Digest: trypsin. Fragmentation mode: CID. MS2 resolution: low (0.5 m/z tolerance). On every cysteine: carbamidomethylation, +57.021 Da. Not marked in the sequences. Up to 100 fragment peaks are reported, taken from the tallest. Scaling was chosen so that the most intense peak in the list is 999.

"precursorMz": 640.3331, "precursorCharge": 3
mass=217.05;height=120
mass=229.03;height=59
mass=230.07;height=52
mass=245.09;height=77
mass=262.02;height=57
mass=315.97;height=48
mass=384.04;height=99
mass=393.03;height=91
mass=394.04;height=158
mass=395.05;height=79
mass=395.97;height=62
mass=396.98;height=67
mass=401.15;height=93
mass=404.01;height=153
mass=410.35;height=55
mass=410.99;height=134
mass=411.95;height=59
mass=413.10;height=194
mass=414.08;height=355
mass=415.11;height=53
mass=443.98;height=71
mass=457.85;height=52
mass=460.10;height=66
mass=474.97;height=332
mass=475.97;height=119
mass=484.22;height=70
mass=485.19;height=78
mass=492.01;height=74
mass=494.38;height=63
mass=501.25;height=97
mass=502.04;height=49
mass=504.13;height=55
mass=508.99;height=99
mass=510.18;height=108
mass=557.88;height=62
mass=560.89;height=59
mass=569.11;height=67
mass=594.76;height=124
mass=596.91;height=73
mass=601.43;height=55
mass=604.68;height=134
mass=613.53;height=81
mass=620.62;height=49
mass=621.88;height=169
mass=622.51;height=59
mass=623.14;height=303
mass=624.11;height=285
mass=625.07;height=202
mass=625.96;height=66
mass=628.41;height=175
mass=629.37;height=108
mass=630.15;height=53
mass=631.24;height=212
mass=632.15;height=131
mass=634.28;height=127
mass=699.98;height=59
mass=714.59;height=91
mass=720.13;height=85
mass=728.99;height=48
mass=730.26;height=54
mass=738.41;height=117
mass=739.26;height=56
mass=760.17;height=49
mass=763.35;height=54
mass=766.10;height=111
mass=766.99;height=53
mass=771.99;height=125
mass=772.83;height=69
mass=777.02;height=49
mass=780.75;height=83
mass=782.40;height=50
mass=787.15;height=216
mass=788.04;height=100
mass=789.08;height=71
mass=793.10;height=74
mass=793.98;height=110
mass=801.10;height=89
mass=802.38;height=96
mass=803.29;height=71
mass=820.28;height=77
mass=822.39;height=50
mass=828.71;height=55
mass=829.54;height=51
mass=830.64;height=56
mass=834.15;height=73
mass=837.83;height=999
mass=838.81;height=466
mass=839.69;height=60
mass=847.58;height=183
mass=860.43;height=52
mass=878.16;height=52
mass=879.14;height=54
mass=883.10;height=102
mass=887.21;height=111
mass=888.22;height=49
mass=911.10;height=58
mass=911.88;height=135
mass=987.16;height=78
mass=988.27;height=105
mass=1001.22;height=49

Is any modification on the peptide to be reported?
No, none.

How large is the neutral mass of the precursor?
In daltons, 1917.977, from (m/z − 1.00728) × 3.

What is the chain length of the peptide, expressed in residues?
Residues: 16.

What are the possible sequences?
PFAQCQSLSIYHQLVK, probability 99%

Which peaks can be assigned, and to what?
787.15 (y6); 394.04 (y6(2+)); 738.41 (y12(2+)); 802.38 (y13(2+)); 837.83 (y14(2+)); 315.97 (b3); 443.98 (b4); 510.18 (b9(2+)); 780.75 (b13(2+)); 887.21 (b15(2+)); 801.10 (b7-H2O); 501.25 (b9-H2O(2+)); 217.05 (a2); 634.28 (precursor-H2O(3+)); 788.04 (y6 13C)

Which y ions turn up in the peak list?
y6, y12, y13 and y14.